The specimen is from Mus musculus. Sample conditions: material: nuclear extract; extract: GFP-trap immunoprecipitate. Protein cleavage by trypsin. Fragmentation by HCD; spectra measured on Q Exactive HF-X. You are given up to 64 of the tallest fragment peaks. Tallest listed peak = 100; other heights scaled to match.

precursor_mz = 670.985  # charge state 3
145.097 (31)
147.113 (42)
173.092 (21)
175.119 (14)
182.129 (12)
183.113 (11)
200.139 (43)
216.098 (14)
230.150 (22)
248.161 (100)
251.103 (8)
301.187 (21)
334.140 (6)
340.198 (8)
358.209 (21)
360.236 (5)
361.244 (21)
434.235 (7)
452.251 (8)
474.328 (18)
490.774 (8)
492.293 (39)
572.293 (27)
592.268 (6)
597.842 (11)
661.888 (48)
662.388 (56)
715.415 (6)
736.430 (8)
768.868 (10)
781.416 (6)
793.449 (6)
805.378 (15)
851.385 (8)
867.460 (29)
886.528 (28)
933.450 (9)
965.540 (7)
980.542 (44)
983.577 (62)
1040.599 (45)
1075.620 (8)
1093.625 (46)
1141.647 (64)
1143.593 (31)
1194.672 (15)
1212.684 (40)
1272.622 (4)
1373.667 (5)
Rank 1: TANTSYTEPIQHSEFSAK, probability 99%
Elemental formula: C87H131N23O32 | Calculated monoisotopic mass: 2009.9330 Da | Cleavages seen: 9 of 17 | Protein match: Retroelement silencing factor 1 (Resf1, Q5DTW7)
Explained peaks:
| m/z | ion |
|---|---|
| 145.097 | a2 |
| 147.113 | y1 |
| 173.092 | b2 |
| 200.139 | y2-H2O |
| 434.235 | y4-H2O |
| 452.251 | y4 |
| 572.293 | y10²⁺ |
| 768.868 | y13²⁺ |
| 805.378 | y7 |
| 933.450 | y8 |
| 1272.622 | y11 |
| 1373.667 | y12 |